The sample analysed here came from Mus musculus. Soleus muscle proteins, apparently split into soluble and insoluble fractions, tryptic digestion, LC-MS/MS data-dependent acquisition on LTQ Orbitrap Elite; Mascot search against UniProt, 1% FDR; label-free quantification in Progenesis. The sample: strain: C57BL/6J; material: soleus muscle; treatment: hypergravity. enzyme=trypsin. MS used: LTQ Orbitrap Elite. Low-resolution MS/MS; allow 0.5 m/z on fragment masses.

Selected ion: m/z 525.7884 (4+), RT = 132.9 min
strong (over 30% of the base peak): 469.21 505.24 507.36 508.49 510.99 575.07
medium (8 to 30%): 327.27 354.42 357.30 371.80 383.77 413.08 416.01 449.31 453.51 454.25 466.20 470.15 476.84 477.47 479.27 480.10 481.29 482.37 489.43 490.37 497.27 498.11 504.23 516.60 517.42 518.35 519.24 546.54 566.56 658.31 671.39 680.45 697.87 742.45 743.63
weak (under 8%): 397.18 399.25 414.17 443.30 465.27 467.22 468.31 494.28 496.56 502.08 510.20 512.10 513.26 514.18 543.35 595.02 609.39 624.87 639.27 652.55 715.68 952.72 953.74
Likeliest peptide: KK(cam)GQHAAEIQPLAQSHATK (20%); or K(cam)KGQHAAEIQPLAQSHATK (20%); or KKGQH(cam)AAEIQPLAQSHATK (15%); or (cam)-KKGQHAAEIQPLAQSHATK (15%); or something else (30%)
Too few site-determining ions to place the modification firmly.
Assigned peaks (first sequence): 543.35 -> y5, 671.39 -> y6 +Q, 742.45 -> y7 +A, 371.80 -> y7++, 952.72 -> y9 +PL, 476.84 -> y9++, 697.87 -> y13++, 658.31 -> y18+++, 354.42 -> b6++, 454.25 -> b8++ +AE, 510.99 -> b9++ +I, 575.07 -> b10++ +Q, 383.77 -> b10+++, 715.68 -> b13++ +PLA, 481.29 -> b4-H2O, 743.63 -> y7 M+1